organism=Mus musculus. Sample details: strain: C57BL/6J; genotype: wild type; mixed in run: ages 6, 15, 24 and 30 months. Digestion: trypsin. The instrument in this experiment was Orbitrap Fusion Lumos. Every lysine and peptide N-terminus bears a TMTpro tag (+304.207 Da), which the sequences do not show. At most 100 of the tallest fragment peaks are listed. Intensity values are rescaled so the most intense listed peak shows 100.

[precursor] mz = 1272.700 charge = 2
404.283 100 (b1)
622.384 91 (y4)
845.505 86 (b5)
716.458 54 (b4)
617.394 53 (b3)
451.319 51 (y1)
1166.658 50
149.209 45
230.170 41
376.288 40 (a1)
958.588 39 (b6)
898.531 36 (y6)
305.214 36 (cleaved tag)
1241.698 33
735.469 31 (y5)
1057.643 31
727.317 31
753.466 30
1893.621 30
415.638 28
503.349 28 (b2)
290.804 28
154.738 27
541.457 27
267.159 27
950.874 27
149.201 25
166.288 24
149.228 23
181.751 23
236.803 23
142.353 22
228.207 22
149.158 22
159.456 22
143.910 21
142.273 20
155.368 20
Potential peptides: {"VVNVEIVEEPM[Oxidation]SYIGGGK": 0.99}
Formula: C101[13C]14H188N22[15N]4O35S
Monoisotopic mass: 2543.3802 Da
Matched intensity: 47%
Backbone bonds with an ion: 10 of 17
Protein match: Synemin (Synm, Q70IV5)